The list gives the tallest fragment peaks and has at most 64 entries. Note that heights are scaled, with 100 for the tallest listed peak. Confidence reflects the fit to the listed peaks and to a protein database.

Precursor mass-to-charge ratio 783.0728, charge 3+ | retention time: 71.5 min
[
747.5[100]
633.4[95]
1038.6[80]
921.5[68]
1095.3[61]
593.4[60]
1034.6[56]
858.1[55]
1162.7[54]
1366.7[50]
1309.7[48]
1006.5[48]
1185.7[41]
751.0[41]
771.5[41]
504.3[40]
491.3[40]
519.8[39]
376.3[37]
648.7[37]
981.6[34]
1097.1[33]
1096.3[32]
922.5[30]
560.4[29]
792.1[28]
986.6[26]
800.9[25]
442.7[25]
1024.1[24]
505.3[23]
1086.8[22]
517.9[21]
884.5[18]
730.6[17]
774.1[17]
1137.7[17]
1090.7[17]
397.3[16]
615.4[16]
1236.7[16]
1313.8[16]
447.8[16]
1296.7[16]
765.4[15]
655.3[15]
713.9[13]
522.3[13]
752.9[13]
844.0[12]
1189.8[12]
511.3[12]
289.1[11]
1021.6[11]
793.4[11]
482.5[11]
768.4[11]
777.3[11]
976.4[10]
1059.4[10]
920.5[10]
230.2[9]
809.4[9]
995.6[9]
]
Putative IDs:
1. [+229.1629]-AGFQC[+57.0215]QIQFGPHNEQK[+229.1629] (0.99)
Modified residues: a TMT 6/10/11-plex tag on the N-terminus, carbamidomethylation on C5 and a TMT 6/10/11-plex tag on K16 | Monoisotopic mass: 2346.1945 Da | Precursor error: +0.9 ppm | Share of listed intensity explained: 64% | Cleavages seen: 12 of 15 | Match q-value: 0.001 | Protein match: Talin-1 (TLN1, Q9Y490) | Position in protein: 239-254 | Precursor neutral mass: 2346.197 Da
Peak labels:
[
747.5[100] "y4"
633.4[95] "b4 or y3"
1038.6[80] "y7"
921.5[68] "b6"
1095.3[61] "unassigned"
593.4[60] "y8(2+)"
1034.6[56] "b7"
858.1[55] "b13(2+) or y12(2+)"
1162.7[54] "b8"
1366.7[50] "b10"
1309.7[48] "b9"
1006.5[48] "unassigned"
1185.7[41] "y8"
751.0[41] "unassigned"
771.5[41] "unassigned"
504.3[40] "y2"
491.3[40] "y6(2+)"
519.8[39] "y7(2+)"
376.3[37] "y1"
648.7[37] "unassigned"
981.6[34] "y6"
1097.1[33] "unassigned"
1096.3[32] "unassigned"
922.5[30] "unassigned"
560.4[29] "unassigned"
792.1[28] "b12-18(2+)"
986.6[26] "b15(2+) or y14-18(2+)"
800.9[25] "b12(2+)"
442.7[25] "y5(2+)"
1024.1[24] "y15(2+)"
505.3[23] "unassigned"
1086.8[22] "unassigned"
517.9[21] "b7(2+)"
884.5[18] "y5"
730.6[17] "unassigned"
774.1[17] "unassigned"
1137.7[17] "unassigned"
1090.7[17] "unassigned"
397.3[16] "unassigned"
615.4[16] "b4-18 or y3-18"
1236.7[16] "unassigned"
1313.8[16] "y9"
447.8[16] "unassigned"
1296.7[16] "y9-17"
765.4[15] "unassigned"
655.3[15] "b9(2+)"
713.9[13] "y10(2+)"
522.3[13] "unassigned"
752.9[13] "unassigned"
844.0[12] "unassigned"
1189.8[12] "unassigned"
511.3[12] "unassigned"
289.1[11] "unassigned"
1021.6[11] "y7-17"
793.4[11] "b5"
482.5[11] "unassigned"
768.4[11] "unassigned"
777.3[11] "p-18(3+)"
976.4[10] "unassigned"
1059.4[10] "unassigned"
920.5[10] "unassigned"
230.2[9] "unassigned"
809.4[9] "unassigned"
995.6[9] "y14(2+)"
]

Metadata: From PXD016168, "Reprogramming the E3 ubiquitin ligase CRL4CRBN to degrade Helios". Taxonomy: Homo sapiens. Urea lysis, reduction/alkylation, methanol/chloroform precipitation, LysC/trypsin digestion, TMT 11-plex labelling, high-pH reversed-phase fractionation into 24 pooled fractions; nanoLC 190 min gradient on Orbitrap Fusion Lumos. Sample conditions: run type: fraction series; strain: Jurkat; material: cells; health: T-cell acute lymphoblastic leukemia cell line; time: 4 hours; tmt channels: vehicle (DMSO) x3, ALV1 1 µM, ALV2 1 µM; fraction: 9. Cleavage enzyme: trypsin. Which instrument and fragmentation? Orbitrap Fusion Lumos and CID. Fragment masses are of low resolution, good to about 0.5 m/z.